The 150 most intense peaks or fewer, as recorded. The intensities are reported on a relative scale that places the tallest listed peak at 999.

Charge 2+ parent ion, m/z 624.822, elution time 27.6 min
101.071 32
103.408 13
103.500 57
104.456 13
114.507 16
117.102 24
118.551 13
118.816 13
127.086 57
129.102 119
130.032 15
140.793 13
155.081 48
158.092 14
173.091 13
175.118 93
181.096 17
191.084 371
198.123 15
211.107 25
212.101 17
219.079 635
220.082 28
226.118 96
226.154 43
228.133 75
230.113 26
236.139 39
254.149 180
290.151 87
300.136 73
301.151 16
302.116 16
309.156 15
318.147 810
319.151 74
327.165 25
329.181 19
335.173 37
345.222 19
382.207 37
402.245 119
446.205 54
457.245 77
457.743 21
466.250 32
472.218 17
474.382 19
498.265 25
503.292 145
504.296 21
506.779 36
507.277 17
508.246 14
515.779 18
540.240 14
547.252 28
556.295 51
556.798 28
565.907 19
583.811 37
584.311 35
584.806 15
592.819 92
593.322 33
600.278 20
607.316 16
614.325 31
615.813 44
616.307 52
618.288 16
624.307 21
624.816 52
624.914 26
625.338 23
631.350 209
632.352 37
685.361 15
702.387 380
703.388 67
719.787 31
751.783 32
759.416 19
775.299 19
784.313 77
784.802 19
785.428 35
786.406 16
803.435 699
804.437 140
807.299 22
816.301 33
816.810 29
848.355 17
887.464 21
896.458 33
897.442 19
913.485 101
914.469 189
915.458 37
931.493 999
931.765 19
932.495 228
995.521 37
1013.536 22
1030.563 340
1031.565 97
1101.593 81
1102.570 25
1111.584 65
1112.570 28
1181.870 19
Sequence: M[+15.9949]AVQTAQTGGLR (confidence 99%)
Mods: oxidation on M1; Molecular formula: C50H89N17O18S; Matched intensity: 82%; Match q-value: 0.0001
Assigned peaks: Q immonium 101.07; b2-CH4SO 155.08; y1-NH3 158.09; int(TA) 173.09; y1 175.12; a2 191.08; int(QT-H2O) 212.10; b2 219.08; b2 13C 220.08; int(VQ) 228.13; int(QT) 230.11; b3-CH4SO 254.15; a3 290.15; b3-H2O 300.14; int(QTA) 301.15; b3 318.15; b3 13C 319.15; int(VQT) 329.18; y3 345.22; b4-CH4SO 382.21; y4 402.25; b4 446.21; y9-H2O++ 457.25; y9-H2O++ 13C 457.74; y9++ 466.25; y5 503.29; y5 13C 504.30; y10-H2O++ 506.78; y10-H2O++ 13C 507.28; y10++ 515.78; b5 547.25; p-CH4SO++ 592.82; p-CH4SO++ 13C 593.32; b6-H2O 600.28; y6-NH3 614.33; p-H2O++ 615.81; p-NH3++ 616.31; b6 618.29; p++ 624.82; y6 631.35; y6 13C 632.35; y7-NH3 685.36; y7 702.39; y7 13C 703.39; y8-H2O 785.43; y8-NH3 786.41; y8 803.44; y8 13C 804.44; b10-CH4SO 897.44; y9-H2O 913.49; y9-NH3 914.47; y9 931.49; y9 13C 932.50; y10-NH3 1013.54; y10 1030.56; y10 13C 1031.57; y11 1101.59

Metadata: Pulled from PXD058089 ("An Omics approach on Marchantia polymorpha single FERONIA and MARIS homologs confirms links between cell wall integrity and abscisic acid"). Derived from Marchantia polymorpha. Proteins were proteolysed with trypsin. The peptide ions were fragmented by HCD; the mass spectrometer was Q Exactive Plus.